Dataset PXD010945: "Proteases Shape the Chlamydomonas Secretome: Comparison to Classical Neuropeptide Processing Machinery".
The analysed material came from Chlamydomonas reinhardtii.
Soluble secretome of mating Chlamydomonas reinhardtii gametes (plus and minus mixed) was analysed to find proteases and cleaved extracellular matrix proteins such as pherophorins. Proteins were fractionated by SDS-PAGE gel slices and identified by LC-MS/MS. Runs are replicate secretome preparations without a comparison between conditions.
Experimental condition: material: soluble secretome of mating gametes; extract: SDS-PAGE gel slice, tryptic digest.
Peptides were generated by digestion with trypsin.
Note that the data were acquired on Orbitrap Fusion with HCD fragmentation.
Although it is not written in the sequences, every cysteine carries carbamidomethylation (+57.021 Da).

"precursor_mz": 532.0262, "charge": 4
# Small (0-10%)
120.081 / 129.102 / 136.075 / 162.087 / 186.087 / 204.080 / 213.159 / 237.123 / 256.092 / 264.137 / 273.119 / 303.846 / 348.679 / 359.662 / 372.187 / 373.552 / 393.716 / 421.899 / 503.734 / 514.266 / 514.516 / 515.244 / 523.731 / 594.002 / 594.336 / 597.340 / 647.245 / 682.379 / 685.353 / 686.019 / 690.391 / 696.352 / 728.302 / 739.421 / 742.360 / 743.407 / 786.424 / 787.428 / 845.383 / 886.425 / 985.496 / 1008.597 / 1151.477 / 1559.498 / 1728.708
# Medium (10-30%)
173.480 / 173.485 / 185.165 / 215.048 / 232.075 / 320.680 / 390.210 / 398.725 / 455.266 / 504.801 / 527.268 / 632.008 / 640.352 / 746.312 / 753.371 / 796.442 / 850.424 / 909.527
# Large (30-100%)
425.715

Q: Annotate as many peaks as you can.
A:
- 185.165: int. VL-CO
- 186.087: int. GQ
- 204.080: a2
- 213.159: int. VL
- 232.075: b2
- 264.137: y5++
- 273.119: int. SGQ
- 303.846: y9+++
- 320.680: y6++
- 372.187: int. VSGQ
- 390.210: y4
- 398.725: y8++
- 455.266: y9++
- 504.801: y10++
- 514.266: y20++++
- 514.516: y20++++ 13C
- 527.268: y5
- 597.340: y12++
- 632.008: y19+++
- 640.352: y6
- 647.245: b6
- 685.353: y20+++
- 690.391: y14++
- 728.302: b7-H2O
- 739.421: y7
- 746.312: b7
- 796.442: y8
- 845.383: b8
- 909.527: y9
- 1008.597: y10

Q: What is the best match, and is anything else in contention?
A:
1. ACDGDKVVSGQVLGVLHGSAR (prob. 99%)